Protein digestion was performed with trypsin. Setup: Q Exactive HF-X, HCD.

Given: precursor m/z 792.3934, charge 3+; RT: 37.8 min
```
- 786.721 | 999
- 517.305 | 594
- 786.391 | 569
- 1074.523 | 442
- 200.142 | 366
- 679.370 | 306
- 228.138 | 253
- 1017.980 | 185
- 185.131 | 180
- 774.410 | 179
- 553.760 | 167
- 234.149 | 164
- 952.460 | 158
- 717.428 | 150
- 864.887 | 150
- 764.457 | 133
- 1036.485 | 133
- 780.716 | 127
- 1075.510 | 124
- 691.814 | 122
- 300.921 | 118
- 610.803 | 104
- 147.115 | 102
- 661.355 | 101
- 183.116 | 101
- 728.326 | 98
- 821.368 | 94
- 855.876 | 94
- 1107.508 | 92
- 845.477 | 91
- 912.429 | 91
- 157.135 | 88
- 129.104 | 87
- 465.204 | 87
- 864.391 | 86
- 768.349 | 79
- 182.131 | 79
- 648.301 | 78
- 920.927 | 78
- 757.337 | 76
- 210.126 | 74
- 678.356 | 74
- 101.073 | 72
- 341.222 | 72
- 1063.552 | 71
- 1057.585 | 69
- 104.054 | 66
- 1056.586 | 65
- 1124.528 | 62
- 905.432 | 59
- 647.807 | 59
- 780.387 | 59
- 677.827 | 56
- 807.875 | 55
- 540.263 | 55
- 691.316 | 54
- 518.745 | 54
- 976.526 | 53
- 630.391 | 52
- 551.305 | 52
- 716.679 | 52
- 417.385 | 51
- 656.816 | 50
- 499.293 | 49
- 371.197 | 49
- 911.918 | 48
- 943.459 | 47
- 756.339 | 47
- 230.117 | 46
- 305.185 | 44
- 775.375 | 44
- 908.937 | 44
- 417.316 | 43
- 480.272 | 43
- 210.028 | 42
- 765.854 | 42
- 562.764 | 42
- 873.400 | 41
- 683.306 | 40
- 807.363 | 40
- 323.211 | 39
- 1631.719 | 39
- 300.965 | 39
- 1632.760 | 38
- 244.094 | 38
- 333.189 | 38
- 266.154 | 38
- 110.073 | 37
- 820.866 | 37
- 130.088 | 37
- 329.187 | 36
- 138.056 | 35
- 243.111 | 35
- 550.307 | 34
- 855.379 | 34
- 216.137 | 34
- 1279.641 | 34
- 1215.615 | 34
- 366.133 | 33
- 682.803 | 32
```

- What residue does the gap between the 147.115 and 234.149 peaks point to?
  Between the peaks lies a gap of 87.034, matching serine (S), for which the residue mass is 87.032.

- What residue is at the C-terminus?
  K (lysine).

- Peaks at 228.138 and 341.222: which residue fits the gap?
  Delta = 113.084; match: leucine or isoleucine (L/I) (residue mass 113.084).

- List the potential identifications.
  QVIMSHREDTDSMQSIPSVSK
Est. probability: 0.99
Other possibilities: none found

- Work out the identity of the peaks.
  * 786.721 = precursor-NH3³⁺
* 517.305 = y5
* 786.391 = precursor-H2O³⁺
* 1074.523 = y19²⁺
* 200.142 = a2
* 228.138 = b2
* 1017.980 = y18²⁺
* 234.149 = y2
* 952.460 = y17²⁺
* 717.428 = y7
* 864.887 = b15-NH3²⁺
* 691.814 = b12-NH3²⁺
* 147.115 = y1
* 821.368 = b14-NH3²⁺
* 845.477 = y8
* 129.104 = y1-H2O
* 864.391 = b15-H2O²⁺
* 648.301 = b11-NH3²⁺
* 920.927 = b16-H2O²⁺
* 757.337 = b13-NH3²⁺
* 210.126 = b2-H2O
* 678.356 = b6-H2O
* 101.073 = a1
* 341.222 = b3
* 1063.552 = y10
* 104.054 = imm M
* 647.807 = b11-H2O²⁺
* 540.263 = b9-NH3²⁺
* 691.316 = b12-H2O²⁺
* 976.526 = y9
* 630.391 = y6
* 716.679 = y19³⁺
* 656.816 = b11²⁺
* 499.293 = y5-H2O
* 371.197 = int PSVS
* 943.459 = y17-H2O²⁺
* 908.937 = y16²⁺
* 765.854 = b13²⁺
* 873.400 = b15²⁺
* 323.211 = b3-H2O
* 110.073 = imm H
* 820.866 = b14-H2O²⁺
* 130.088 = y1-NH3
* 329.187 = int QSI
* 216.137 = y2-H2O
* 1279.641 = y12